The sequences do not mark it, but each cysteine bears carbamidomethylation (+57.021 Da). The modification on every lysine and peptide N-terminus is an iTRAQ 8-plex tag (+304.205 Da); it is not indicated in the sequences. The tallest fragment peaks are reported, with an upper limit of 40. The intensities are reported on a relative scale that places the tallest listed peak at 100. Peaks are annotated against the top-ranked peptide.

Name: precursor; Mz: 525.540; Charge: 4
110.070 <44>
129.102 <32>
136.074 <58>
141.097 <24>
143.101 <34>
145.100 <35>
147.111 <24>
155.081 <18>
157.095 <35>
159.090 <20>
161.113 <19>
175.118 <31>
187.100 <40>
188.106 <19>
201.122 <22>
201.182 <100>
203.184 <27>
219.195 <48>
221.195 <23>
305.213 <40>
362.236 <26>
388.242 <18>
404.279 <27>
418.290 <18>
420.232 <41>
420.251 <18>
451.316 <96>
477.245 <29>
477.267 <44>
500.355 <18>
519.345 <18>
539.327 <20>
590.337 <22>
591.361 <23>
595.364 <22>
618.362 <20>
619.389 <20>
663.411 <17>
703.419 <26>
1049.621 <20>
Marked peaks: nothing assigned
Shortlist: none found
Observed mass: 2098.131 Da

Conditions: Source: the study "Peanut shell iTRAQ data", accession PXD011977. Taxonomy: Arachis hypogaea. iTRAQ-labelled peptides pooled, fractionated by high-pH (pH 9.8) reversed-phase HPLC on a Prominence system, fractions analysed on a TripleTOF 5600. The sample: run type: fraction series; material: shell; extract: high-pH reversed-phase peptide fraction; itraq channels: mixed treatment conditions. Protein cleavage by trypsin. Recorded on TripleTOF 5600.